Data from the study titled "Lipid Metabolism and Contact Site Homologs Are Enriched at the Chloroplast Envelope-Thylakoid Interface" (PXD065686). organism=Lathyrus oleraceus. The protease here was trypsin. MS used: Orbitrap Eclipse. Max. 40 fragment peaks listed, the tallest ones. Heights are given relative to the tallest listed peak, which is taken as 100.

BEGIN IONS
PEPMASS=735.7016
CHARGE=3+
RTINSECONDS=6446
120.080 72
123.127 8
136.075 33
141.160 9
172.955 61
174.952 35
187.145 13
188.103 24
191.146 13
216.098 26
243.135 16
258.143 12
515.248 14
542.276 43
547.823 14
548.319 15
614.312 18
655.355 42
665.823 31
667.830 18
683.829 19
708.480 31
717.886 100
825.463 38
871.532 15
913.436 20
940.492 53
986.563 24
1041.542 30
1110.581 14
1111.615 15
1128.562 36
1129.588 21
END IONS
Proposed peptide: NTLDAVSQTFSTN[+0.9840]GILGFYR, probability 90%
Mods: deamidation on N13; Formula: C98H149N25O33; Calculated monoisotopic mass: 2204.0750 Da; Precursor error: +3.6 ppm; Explained intensity: 49%; Order not shown by the fragments: N1-T2, L3-A5, S7-F10, G14-I15, G17-R20
Annotation: 120.080 is Imm-F | 136.075 is Imm-Y | 188.103 is a2 | 216.098 is b2 | 258.143 is AVS internal | 515.248 is b5 | 542.276 is y4 | 614.312 is b6 | 655.355 is y5 | 825.463 is y7 | 913.436 is b9-NH3 | 940.492 is y8 | 1041.542 is y9 | 1128.562 is y10